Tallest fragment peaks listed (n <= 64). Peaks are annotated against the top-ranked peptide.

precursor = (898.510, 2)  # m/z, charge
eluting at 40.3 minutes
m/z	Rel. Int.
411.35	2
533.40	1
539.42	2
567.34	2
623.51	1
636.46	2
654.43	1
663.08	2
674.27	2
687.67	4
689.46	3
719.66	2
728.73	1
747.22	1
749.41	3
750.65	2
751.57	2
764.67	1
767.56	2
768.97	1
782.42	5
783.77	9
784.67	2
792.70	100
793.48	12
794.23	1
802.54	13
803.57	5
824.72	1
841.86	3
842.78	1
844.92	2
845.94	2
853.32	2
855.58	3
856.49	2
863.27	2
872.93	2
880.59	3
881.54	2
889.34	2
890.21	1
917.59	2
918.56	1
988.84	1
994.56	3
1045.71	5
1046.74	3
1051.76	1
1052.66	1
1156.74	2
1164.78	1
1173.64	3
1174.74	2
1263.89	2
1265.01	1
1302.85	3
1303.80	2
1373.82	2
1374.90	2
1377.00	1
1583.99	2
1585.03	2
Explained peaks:
ion	m/z
y14++	792.70
y6+	802.54
y14-H2O++	783.77
y9+	1045.71
y6+ 13C	803.57
y12++	687.67
y10+	1173.64
b10+	994.56
y5+	689.46
y11+	1302.85
y9+ 13C	1046.74
b12+	1263.89
y10-NH3+	1156.74
y11+ 13C	1303.80
y7+	917.59
y14+	1583.99
y14+ 13C	1585.03
y10+ 13C	1174.74
b12+ 13C	1265.01
y7+ 13C	918.56
Assignment: LVPLAEQGADLRIC[Carbamidomethyl]LK - 99%
Modifications: carbamidomethylation on C14
Explained intensity: 65%
Bonds covered: 9 of 15
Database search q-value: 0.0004
Species: Bacillus subtilis
Measured neutral mass: 1795.005 Da

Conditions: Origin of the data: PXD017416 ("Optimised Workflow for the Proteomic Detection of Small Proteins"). Taxonomy: Bacillus subtilis subsp. subtilis str. 168. Recorded for this sample: strain: 168 trp+; material: cells (intracellular proteins); extract: Lys-C digest; method: LTQ Orbitrap Elite, CID. These are CID spectra. Fragment m/z values are accurate only to about 0.5.